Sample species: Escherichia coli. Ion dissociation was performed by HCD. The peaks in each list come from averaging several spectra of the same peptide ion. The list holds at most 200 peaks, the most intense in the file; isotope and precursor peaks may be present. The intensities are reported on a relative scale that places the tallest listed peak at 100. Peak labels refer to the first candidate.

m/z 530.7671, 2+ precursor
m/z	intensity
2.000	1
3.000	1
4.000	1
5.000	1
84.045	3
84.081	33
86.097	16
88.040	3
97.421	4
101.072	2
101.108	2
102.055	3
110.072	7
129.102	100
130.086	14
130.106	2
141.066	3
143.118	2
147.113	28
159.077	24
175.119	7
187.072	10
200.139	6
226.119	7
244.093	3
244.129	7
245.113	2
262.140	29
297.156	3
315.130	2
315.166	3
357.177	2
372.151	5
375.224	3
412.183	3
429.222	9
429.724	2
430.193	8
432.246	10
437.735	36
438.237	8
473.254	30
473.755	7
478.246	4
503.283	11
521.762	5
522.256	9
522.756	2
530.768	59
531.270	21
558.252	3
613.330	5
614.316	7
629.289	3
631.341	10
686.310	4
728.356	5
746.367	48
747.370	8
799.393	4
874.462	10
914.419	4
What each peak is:
mz,ion
147.11,y1+
262.14,y2+
375.22,y3+
432.25,y4+
503.28,y5+
631.34,y6+
746.37,y7+
874.46,y8+
437.74,y8++
473.25,y9++
187.07,b2+
315.17,b3+
430.19,b4+
558.25,b5+
629.29,b6+
686.31,b7+
799.39,b8+
914.42,b9+
129.10,y1-H2O+
130.09,y1-NH3+
244.13,y2-H2O+
245.11,y2-NH3+
613.33,y6-H2O+
614.32,y6-NH3+
728.36,y7-H2O+
429.22,y8-NH3++
297.16,b3-H2O+
412.18,b4-H2O+
88.04,a1+
159.08,a2+
521.76,p-H2O++
522.26,p-NH3++
530.77,p++
200.14,AK internal
244.09,DQ internal
315.13,DQA internal
357.18,AGID internal
372.15,DQAG internal
84.05,Q-NH3 immonium
84.08,K-NH3 immonium
86.10,L/I immonium
101.07,Q immonium
101.11,K immonium
130.11,y1-H2O+ isotope
429.72,y8-NH3++ isotope
438.24,y8++ isotope
473.76,y9++ isotope
522.76,p-NH3++ isotope
531.27,p++ isotope
747.37,y7+ isotope
Top candidate: DAKDQAGIDK
Estimated confidence: firm, 99%
Calculated mass: 1059.5197 Da | Protein match: Enolase (eno, P0A6P9) | Protein positions: 83-92 | Taxon: Escherichia coli | Residues whose order the peaks leave open: none